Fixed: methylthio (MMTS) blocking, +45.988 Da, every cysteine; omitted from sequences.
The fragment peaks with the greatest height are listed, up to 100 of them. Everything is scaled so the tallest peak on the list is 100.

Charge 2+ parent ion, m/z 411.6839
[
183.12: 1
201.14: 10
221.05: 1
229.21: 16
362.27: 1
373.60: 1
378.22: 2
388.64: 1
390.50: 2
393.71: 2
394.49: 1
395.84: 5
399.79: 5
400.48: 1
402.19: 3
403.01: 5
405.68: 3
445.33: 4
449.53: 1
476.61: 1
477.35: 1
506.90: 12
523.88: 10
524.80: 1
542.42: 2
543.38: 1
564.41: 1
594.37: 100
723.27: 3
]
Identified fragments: {"y4": 445.33, "y5": 594.37, "y6": 723.27, "b2": 229.21, "a2": 201.14}
Candidate: VECGNVR (99%)
Molecular formula: C31H55N11O11S2
Precursor error: +1.0 ppm
Bonds covered: 3 of 6
Protein match: K Homology domain-containing protein (BEMITA_LOCUS978, A0A9P0EW62)
Species: Bemisia tabaci
Precursor neutral mass: 821.353 Da

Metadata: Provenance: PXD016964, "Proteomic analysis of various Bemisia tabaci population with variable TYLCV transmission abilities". The biological material was derived from Bemisia tabaci. Recorded for this sample: material: whole adult insects; medium: cotton seedlings. Enzyme: trypsin. Source instrument: LTQ Orbitrap Velos. Fragments were measured at unit resolution, so match them within 0.5 m/z.